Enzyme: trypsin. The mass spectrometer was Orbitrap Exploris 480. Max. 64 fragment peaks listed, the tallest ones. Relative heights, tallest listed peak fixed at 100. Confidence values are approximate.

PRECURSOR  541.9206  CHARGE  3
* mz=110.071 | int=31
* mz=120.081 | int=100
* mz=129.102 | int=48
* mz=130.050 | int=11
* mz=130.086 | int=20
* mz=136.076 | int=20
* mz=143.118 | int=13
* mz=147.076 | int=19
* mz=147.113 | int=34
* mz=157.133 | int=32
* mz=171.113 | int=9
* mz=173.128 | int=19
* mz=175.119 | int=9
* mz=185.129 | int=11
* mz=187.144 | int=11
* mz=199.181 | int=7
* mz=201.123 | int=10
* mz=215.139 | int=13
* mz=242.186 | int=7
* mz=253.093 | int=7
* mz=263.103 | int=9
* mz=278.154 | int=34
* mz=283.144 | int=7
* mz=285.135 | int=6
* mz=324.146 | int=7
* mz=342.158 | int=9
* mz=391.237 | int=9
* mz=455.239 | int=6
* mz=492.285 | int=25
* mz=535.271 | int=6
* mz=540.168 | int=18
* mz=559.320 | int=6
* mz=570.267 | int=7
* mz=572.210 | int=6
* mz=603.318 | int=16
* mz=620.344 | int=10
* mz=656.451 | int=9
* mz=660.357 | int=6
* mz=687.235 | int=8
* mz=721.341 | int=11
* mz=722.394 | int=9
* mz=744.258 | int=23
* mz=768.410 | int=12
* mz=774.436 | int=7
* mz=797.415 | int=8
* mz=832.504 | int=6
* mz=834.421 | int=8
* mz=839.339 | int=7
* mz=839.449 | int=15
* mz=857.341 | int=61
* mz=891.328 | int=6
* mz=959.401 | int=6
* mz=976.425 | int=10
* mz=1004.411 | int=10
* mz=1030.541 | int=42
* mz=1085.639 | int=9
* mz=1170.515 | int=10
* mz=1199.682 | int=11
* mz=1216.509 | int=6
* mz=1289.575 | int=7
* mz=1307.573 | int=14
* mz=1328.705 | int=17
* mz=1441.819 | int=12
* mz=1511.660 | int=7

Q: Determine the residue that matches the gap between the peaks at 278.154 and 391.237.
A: For a gap of 113.083, the match is leucine or isoleucine (L/I), with residue mass 113.084.

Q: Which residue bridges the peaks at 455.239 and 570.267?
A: Gap of 115.028 observed, consistent with residue mass 115.027 for aspartate (D).

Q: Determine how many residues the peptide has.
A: A total of 14 residues.

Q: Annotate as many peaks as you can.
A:
147.11,y1
278.15,y2
391.24,y3
492.29,y4
620.34,y5
171.11,b2
455.24,b4
570.27,b5
857.34,b8
1004.41,b9
129.10,y1-H2O
130.09,y1-NH3
603.32,y5-NH3
839.34,b8-H2O
143.12,a2
187.14,int TI-CO
215.14,int TI
253.09,int HD
263.10,int DF
285.14,int FH
342.16,int GFH
110.07,H immonium
120.08,F immonium

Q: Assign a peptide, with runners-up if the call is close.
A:
1. LGFHDDGDFQTIMK (99%)

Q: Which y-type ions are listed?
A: y1, y2, y3, y4 and y5.

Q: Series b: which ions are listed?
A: b2, b4, b5, b8 and b9.

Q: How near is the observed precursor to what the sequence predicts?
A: Since the calculated m/z is 541.9206, the error works out to 0.0 ppm.